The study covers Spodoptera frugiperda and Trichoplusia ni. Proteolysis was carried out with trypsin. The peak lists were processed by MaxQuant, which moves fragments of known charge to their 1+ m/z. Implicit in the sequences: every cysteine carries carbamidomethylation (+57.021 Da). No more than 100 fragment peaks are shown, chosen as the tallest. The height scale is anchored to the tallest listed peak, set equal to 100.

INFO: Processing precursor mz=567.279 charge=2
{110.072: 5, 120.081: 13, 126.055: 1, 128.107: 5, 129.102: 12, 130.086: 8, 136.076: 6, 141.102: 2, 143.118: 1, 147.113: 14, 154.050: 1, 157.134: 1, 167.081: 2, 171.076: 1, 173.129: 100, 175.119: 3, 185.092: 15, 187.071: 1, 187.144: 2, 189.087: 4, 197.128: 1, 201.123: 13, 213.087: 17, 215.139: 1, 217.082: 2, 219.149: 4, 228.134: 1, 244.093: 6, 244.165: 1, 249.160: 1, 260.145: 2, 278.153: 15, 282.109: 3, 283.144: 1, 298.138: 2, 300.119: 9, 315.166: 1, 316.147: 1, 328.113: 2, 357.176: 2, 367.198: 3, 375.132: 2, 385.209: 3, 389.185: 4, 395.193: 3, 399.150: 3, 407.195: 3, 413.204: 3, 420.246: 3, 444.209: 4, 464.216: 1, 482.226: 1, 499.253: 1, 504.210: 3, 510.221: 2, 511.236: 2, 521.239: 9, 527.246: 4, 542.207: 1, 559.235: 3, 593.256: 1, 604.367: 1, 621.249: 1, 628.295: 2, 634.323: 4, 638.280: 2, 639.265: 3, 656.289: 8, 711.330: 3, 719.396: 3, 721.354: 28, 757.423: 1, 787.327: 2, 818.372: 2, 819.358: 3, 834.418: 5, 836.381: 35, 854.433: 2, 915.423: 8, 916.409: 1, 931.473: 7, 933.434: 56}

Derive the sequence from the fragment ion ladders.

Charge 2+ and m/z 567.279 put the neutral mass of the precursor at 1132.543 Da.

Here is the y series, read from the C-terminus and starting from water plus a proton (19.018):
y1 147.113: +128.095 = K
y2 278.153: +131.040 = M
y3 407.195: +129.042 = E
y4 521.239: +114.044 = N
y5 634.323: +113.084 = L/I
y6 721.354: +87.031 = S
y7 836.381: +115.027 = D
y8 933.434: +97.053 = P
How far from the last y ion to MH+? 200.12 = a gap, perhaps L/I + S, or T + V

The b-ion series, read from the N-terminus, with a start of 1.007 (one proton):
b2 201.123: +200.116 = a gap, perhaps L/I + S, or T + V
b4 413.204: +212.081 = a gap, perhaps D + P

These singly charged ions give only part of the sequence: (200.116 Da)PDSLNEMK. L is written for L/I.

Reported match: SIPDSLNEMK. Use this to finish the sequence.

200.116 Da is SI, whose residues add up to 200.116.
Total: 1132.543 Da calculated, 1132.543 Da from the precursor.

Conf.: almost certain, 99%
Marked peaks: 129.102 (y1-H2O), 130.086 (y1-NH3), 147.113 (y1), 173.129 (a2), 185.092 (internal PD-CO), 201.123 (b2), 213.087 (internal PD), 228.134 (internal LN), 244.093 (internal NE), 278.153 (y2), 282.109 (internal PDS-H2O), 300.119 (internal PDS), 315.166 (internal SLN), 357.176 (internal LNE), 375.132 (internal NEM), 385.209 (a4), 389.185 (y3-H2O), 395.193 (b4-H2O), 407.195 (y3), 413.204 (b4), 444.209 (internal SLNE), 482.226 (b5-H2O), 504.210 (y4-NH3), 521.239 (y4), 527.246 (internal PDSLN), 634.323 (y5), 656.289 (internal PDSLNE), 721.354 (y6), 818.372 (y7-H2O), 819.358 (y7-NH3), 836.381 (y7), 915.423 (y8-H2O), 916.409 (y8-NH3), 933.434 (y8)